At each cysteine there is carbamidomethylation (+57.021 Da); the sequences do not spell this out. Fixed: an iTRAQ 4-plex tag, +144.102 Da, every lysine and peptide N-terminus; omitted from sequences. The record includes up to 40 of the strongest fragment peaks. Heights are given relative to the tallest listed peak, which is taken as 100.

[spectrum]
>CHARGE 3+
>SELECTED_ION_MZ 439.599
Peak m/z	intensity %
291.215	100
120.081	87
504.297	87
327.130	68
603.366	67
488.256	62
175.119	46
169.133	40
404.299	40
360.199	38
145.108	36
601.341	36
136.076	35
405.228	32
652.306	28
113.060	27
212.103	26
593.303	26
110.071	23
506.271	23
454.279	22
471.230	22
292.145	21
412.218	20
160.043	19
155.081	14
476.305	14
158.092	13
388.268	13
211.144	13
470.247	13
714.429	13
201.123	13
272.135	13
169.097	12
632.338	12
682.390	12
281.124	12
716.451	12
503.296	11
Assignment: M[Oxidation]LVVLLQANR
Assignment confidence: confident
Modified residues: oxidation on M1 | Chemical formula: C55[13C]3H105N16[15N]O15S | Bond coverage: 8 of 9 | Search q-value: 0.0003 | Protein: Annexin A5 (Anxa5, P48036) | Location: 150-159 | Taxon: Mus musculus | Measured neutral mass: 1315.775 Da
Identified fragments:
intact tag	145.108
y1-NH3+	158.092
y1+	175.119
y2-NH3+	272.135
b1+	292.145
y3+	360.199
b2+	405.228
y4-H2O+	470.247
y4-NH3+	471.230
a3+	476.305
y4+	488.256
b3+	504.297
y5+	601.341
b4+	603.366
y6+	714.429
b5+	716.451

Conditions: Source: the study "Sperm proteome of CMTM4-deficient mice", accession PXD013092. This one is from Mus musculus. Digestion was done with trypsin. For these measurements the instrument was Q Exactive.